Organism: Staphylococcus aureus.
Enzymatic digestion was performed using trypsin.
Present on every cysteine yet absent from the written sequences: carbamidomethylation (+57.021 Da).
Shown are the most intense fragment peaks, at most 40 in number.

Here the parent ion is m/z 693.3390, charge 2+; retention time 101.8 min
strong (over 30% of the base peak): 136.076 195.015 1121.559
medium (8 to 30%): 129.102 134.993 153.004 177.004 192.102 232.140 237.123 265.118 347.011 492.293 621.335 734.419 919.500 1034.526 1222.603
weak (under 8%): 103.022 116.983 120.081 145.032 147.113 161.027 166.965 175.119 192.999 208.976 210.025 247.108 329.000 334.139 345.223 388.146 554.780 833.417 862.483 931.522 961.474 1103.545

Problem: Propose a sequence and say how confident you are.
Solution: YTSDGQIEFLGR
Posterior probability: 99%

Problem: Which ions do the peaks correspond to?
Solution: 120.081 -> immonium F, 136.076 -> immonium Y, 175.119 -> y1+, 232.140 -> y2+, 237.123 -> a2+, 247.108 -> b2-H2O+, 265.118 -> b2+, 334.139 -> b3-H2O+, 345.223 -> y3+, 388.146 -> int(SDGQ), 492.293 -> y4+, 621.335 -> y5+, 734.419 -> y6+, 862.483 -> y7+, 919.500 -> y8+, 1034.526 -> y9+, 1103.545 -> y10-H2O+, 1121.559 -> y10+, 1222.603 -> y11+

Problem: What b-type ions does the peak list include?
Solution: b2.